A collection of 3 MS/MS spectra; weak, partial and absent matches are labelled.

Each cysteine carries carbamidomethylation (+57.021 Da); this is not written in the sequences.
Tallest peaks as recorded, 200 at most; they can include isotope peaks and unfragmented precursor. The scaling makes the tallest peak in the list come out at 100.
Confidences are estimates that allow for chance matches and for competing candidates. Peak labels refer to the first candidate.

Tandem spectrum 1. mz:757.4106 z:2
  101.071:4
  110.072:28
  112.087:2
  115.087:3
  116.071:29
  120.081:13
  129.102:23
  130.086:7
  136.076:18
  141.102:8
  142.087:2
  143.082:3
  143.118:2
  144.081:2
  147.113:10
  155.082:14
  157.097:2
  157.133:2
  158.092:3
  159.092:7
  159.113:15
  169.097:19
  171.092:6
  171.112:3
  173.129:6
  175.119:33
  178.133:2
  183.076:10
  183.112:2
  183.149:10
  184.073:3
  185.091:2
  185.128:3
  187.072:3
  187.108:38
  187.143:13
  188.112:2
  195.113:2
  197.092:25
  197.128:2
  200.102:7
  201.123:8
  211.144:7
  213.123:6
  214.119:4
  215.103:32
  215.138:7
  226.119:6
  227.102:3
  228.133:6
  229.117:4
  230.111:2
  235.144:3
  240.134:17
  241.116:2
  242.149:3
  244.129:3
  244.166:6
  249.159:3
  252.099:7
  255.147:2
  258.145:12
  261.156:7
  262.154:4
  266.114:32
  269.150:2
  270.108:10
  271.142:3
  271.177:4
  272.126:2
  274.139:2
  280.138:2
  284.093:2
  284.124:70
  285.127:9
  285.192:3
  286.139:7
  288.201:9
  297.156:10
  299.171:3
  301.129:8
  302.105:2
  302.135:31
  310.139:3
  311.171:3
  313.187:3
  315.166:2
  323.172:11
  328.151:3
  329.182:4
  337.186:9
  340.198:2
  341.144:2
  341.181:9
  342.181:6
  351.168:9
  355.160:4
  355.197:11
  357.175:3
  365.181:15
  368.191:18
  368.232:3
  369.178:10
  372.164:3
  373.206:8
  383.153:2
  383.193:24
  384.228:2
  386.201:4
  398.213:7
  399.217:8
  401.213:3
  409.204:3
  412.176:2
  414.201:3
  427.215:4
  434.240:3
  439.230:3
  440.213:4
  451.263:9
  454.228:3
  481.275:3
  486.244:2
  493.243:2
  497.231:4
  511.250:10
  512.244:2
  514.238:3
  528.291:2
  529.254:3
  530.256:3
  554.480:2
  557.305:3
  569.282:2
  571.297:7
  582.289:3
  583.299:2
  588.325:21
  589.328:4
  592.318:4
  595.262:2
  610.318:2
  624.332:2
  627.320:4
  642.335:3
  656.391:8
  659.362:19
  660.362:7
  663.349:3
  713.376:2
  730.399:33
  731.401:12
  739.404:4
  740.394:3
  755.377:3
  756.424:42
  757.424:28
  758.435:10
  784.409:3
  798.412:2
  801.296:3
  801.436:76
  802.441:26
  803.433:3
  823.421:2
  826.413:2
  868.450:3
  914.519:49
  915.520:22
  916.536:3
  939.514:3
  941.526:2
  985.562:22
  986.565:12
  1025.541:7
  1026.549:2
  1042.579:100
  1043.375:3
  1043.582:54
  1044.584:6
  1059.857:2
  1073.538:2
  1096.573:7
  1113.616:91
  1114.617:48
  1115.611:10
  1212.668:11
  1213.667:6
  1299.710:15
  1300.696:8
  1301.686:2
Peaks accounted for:
175.119,y1 +R
288.201,y2 +I
451.263,y3 +Y
588.325,y4 +H
659.362,y5 +A
730.399,y6 +A
801.436,y7 +A
914.519,y8 +I
985.562,y9 +A
1042.579,y10 +G
1113.616,y11 +A
557.305,y11++
1299.710,y13 +SV
215.103,b2 +E(me)A
302.135,b3 +S
713.376,b8
158.092,y1-NH3
271.177,y2-NH3
434.240,y3-NH3
571.297,y4-NH3
642.335,y5-NH3
197.092,b2-H2O
284.124,b3-H2O
383.193,b4-H2O
454.228,b5-H2O
511.250,b6-H2O
582.289,b7-H2O
116.071,a1
187.108,a2
274.139,a3
115.087,internal-AA-CO
143.082,internal-AA
143.118,internal-VA-CO
157.133,internal-AI-CO
171.112,internal-VA
185.128,internal-AI
200.102,internal-AGA
214.119,internal-AAA
228.133,internal-VAG
240.134,internal-ASV-H2O
242.149,internal-GAI
258.145,internal-ASV
280.138,internal-AAH
299.171,internal-VAGA
301.129,internal-HY
313.187,internal-AGAI
315.166,internal-SVAG
329.182,internal-ASVA
372.164,internal-AHY
110.072,imm H
112.087,imm R-NH3
136.076,imm Y
188.112,a2 isotope
285.127,b3-H2O isotope
589.328,y4 isotope
660.362,y5 isotope
731.401,y6 isotope
802.441,y7 isotope
915.520,y8 isotope
986.565,y9 isotope
1043.582,y10 isotope
1044.584,y10 2nd isotope
1114.617,y11 isotope
1115.611,y11 2nd isotope
Leading candidate: E(me)ASVAGAIAAAHYIR
Confidence: good
Calculated mass: 1512.8049 Da | Precursor mass error: +1.2 ppm | Matched intensity: 60% | Backbone bonds with an ion: 13 of 14 | Measured neutral mass: 1512.807 Da

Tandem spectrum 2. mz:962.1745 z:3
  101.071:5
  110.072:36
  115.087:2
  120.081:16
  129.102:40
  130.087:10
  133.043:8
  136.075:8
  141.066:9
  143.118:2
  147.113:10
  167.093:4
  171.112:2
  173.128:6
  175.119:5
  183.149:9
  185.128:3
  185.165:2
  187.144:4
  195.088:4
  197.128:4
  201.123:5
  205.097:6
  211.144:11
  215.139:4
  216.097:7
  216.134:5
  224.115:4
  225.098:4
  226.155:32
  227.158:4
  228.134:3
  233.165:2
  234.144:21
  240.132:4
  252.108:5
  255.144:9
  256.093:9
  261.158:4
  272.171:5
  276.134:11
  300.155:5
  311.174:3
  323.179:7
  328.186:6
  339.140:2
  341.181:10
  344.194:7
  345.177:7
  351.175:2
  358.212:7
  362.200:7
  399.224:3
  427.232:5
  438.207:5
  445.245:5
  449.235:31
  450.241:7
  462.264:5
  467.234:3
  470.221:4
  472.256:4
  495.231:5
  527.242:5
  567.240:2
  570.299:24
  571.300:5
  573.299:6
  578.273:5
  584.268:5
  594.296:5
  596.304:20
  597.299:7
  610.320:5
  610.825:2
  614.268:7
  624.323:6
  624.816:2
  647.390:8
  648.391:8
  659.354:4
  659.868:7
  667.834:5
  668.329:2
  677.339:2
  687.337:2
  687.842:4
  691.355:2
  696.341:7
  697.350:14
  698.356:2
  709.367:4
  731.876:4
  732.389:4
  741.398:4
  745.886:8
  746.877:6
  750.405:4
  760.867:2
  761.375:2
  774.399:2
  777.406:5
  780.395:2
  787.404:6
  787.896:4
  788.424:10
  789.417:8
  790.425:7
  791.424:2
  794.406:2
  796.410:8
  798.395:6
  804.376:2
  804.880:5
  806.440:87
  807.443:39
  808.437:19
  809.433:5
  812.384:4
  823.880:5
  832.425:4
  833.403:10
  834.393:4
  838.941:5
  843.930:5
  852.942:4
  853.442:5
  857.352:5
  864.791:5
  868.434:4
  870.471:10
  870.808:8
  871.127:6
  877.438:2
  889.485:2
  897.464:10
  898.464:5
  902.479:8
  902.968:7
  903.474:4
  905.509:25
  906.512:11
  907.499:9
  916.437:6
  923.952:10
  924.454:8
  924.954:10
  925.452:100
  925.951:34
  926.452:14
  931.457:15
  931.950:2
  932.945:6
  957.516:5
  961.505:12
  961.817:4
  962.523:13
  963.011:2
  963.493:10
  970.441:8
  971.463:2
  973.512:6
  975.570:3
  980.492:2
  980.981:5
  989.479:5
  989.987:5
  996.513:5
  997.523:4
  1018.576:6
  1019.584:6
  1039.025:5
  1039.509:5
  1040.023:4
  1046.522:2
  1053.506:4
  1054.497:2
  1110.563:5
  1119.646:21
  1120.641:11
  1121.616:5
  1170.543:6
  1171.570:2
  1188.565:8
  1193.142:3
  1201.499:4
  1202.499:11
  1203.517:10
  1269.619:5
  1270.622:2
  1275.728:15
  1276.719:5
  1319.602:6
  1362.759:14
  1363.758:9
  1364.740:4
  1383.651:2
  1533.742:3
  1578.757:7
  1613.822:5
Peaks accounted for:
147.113,y1 +K
234.144,y2 +S
362.200,y3 +Q
449.235,y4 +S
596.304,y5 +F
806.440,y7 +PL
905.509,y8 +V
1018.576,y9 +I
1119.646,y10 +T
1275.728,y12 +GV
1362.759,y13 +S
750.405,y14++ +H
870.471,y25+++
614.268,b6
857.352,b8 +EN
970.441,b9 +I
1170.543,b11 +TV
1269.619,b12 +V
1383.651,b14 +GG
760.867,b15++ +H
804.376,b16++ +S
932.945,b19++ +GVT
989.479,b20++ +I
1039.025,b21++ +V
129.102,y1-H2O
130.087,y1-NH3
216.134,y2-H2O
344.194,y3-H2O
345.177,y3-NH3
788.424,y7-H2O
789.417,y7-NH3
741.398,y14-H2O++
141.066,b2-H2O
256.093,b3-H2O
527.242,b10-H2O++
823.880,b17-H2O++
923.952,b19-H2O++
980.492,b20-H2O++
980.981,b20-NH3++
167.093,internal-GH-CO
173.128,internal-TV-CO
183.149,internal-PL-CO
187.144,internal-IT-CO
195.088,internal-GH
197.128,internal-VP
201.123,internal-TV
211.144,internal-PL
215.139,internal-IT
216.097,internal-SQ
225.098,internal-HS
226.155,internal-PK
228.134,internal-NI
233.165,internal-LF-CO
252.108,internal-GGH
261.158,internal-LF
339.140,internal-GGHS
341.181,internal-DPK
351.175,internal-VGGH
358.212,internal-PLF
445.245,internal-PLFS
470.221,internal-PKDE
573.299,internal-PLFSQ
584.268,internal-PKDEN
697.350,internal-PKDENI
101.071,imm Q
110.072,imm H
120.081,imm F
227.158,internal-PK isotope
450.241,y4 isotope
698.356,internal-PKDENI isotope
761.375,b15++ isotope
790.425,y7-NH3 isotope
791.424,y7-NH3 2nd isotope
804.880,b16++ isotope
807.443,y7 isotope
870.808,y25+++ isotope
906.512,y8 isotope
924.454,b19-H2O++ isotope
924.954,b19-H2O++ 2nd isotope
989.987,b20++ isotope
1019.584,y9 isotope
1120.641,y10 isotope
1270.622,b12 isotope
1363.758,y13 isotope
Leading candidate: GTDPKDENITVVGGHSGVTIVPLFSQSK via the M+2 peak
Confidence: firm
Calculated mass: 2881.4822 Da | Matched intensity: 52% | Backbone bonds with an ion: 18 of 27 | Measured neutral mass: 2883.502 Da (M+2 peak)

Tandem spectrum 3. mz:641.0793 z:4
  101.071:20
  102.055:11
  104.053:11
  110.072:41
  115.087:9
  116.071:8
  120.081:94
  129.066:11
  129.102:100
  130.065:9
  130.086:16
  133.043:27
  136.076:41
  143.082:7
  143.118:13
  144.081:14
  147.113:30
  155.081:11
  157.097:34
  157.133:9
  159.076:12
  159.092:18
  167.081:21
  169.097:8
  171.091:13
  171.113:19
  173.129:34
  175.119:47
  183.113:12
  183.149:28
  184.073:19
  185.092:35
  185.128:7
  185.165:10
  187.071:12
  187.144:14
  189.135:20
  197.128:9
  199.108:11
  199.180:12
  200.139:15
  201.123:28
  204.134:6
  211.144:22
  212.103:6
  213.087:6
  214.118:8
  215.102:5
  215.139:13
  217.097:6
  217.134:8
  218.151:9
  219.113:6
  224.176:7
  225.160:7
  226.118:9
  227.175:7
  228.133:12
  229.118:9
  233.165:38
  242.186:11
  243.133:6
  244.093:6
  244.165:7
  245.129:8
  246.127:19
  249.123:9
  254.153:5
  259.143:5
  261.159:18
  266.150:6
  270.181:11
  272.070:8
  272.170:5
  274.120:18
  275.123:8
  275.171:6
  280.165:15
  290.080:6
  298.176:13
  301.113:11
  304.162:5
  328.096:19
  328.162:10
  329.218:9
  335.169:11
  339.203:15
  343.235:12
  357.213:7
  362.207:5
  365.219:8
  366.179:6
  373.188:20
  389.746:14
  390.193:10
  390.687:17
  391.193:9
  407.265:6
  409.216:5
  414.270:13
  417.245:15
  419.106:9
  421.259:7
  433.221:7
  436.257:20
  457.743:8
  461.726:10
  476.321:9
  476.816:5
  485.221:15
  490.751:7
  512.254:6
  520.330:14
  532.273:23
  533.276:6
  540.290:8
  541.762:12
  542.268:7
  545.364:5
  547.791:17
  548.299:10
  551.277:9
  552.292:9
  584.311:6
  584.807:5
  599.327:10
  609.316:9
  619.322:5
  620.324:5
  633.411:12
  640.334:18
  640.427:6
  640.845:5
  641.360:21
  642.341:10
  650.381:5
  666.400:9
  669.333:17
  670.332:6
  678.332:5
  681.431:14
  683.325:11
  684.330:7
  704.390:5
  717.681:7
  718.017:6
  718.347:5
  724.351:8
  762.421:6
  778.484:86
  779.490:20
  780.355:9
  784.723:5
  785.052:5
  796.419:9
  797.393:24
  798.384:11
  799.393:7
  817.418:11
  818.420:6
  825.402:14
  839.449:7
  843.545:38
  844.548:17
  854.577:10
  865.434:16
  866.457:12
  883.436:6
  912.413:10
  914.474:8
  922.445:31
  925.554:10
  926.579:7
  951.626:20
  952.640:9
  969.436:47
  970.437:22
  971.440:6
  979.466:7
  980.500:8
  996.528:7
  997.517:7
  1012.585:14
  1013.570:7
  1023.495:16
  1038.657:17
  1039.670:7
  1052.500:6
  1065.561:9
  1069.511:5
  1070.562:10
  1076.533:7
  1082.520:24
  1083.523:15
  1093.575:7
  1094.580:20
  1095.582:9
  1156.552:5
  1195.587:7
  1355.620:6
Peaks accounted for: -
Leading candidate: no peptide assigned
Measured neutral mass: 2560.288 Da

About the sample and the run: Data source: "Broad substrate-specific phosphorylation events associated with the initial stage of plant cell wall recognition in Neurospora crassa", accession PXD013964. The sample was sourced from Neurospora crassa. Conditions of this sample: strain: FGSC 2489; genotype: wild type; medium: Vogel's salts, pre-grown on 2% sucrose; treatment: glucomannodextrins; dose: 2 mM; time: 2 minute. Protein digestion was performed with trypsin. Instrument for these spectra: Q Exactive.